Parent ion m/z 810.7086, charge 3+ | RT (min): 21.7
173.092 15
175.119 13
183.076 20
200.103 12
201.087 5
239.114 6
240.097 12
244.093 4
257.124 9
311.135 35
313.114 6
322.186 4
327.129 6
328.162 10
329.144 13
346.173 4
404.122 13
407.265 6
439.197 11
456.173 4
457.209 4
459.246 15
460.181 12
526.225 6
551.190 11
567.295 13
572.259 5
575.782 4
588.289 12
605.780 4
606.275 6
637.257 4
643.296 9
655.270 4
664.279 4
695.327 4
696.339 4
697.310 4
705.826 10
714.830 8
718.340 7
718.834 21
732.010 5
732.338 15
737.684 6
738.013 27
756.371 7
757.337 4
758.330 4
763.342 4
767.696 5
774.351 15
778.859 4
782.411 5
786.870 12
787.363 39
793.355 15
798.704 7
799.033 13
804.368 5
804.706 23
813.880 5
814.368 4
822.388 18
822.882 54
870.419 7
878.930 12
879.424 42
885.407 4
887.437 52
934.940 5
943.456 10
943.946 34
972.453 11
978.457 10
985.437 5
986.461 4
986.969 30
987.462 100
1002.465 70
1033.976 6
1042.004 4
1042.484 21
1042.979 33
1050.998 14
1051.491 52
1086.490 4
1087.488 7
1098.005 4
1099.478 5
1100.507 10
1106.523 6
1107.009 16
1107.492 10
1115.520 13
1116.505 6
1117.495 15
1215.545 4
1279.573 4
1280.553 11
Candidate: EAQQSEIAHRYN[+0.9840]DLGEEHFR
Probability correct: 95%
Next best: none
PTMs: deamidation on N12; Calculated mass: 2429.0996 Da; Matched intensity: 67%; Bond coverage: 18 of 19; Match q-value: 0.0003; Precursor neutral mass: 2429.104 Da; Residues whose order the peaks leave open: G15-E16
Fragment matches: y1+ 175.119, y2+ 322.186, y3+ 459.246, y4+ 588.289, y6+ 774.351, y7+ 887.437, y8+ 1002.465, y9+ 1117.495, y10+ 1280.553, y11++ 718.834, y12++ 787.363, y13++ 822.882, y14++ 879.424, y15++ 943.946, y16++ 987.462, y17++ 1051.491, y18++ 1115.520, y19+++ 767.696, b2+ 201.087, b3+ 329.144, b4+ 457.209, b10++ 575.782, b12++ 714.830, y6-NH3+ 757.337, y7-NH3+ 870.419, y8-NH3+ 985.437, y9-H2O+ 1099.478, y13-H2O++ 813.880, y13-NH3++ 814.368, y15-H2O++ 934.940, y16-H2O++ 978.457, y17-H2O++ 1042.484, y17-NH3++ 1042.979, y18-H2O++ 1106.523, y18-NH3++ 1107.009, b2-H2O+ 183.076, b3-H2O+ 311.135, b4-H2O+ 439.197, b5-H2O+ 526.225, b6-H2O+ 655.270, b12-H2O++ 705.826, b13-H2O++ 763.342, a2+ 173.092, parent-H2O+++ 804.706, int(AQ) 200.103, int(QQ) 257.124, int(AQQ) 328.162, int(HRYN[+0.9840]) 572.259

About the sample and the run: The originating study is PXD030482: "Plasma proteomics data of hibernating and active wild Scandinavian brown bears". The material is from Ursus arctos arctos. Recorded for this sample: material: blood plasma (EDTA); extract: 50K MWCO filter permeate. The enzyme used for digestion was trypsin. Fragmentation was carried out by HCD, with Q Exactive HF as the instrument.